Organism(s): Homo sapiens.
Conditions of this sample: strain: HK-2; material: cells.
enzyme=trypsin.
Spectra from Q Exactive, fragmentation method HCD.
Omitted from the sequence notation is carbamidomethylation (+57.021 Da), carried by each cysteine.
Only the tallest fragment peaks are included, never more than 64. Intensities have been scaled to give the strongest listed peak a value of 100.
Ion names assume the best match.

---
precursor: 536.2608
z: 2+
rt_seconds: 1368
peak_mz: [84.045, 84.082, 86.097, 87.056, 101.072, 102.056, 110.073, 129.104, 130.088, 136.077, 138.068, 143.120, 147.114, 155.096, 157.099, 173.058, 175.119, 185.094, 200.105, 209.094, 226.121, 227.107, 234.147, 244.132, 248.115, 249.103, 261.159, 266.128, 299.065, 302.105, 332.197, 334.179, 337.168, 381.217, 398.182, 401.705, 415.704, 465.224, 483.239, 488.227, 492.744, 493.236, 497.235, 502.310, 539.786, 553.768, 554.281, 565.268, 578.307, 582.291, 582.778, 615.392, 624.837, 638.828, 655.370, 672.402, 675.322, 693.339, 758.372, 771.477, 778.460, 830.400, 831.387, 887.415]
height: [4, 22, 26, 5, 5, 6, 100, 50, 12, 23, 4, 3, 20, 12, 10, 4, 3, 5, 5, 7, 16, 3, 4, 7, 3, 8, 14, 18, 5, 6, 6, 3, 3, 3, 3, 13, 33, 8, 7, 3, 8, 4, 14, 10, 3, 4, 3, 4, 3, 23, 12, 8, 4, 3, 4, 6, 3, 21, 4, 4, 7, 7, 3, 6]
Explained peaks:
147.114,y1 +K
234.147,y2 +S
381.217,y3 +F
758.372,y6 +DVY
887.415,y7 +E
492.744,y8++ +P
185.094,b2 +SP
129.104,y1-H2O
130.088,y1-NH3
157.099,a2
84.045,immonium E-H2O
84.082,immonium K-NH3
102.056,immonium E
136.077,immonium Y
Peptide matches: {"SPEDVYFSK": 0.85}
Elemental formula: C49H70N10O17
Precursor error: +14.0 ppm
Share of listed intensity explained: 27%
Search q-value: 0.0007
Protein match: Ephrin type-A receptor 2 (EPHA2, P29317)
Position in protein: 570-578
Organism: Homo sapiens
Neutral mass: 1070.507 Da
Residues whose order the peaks leave open: D4-Y6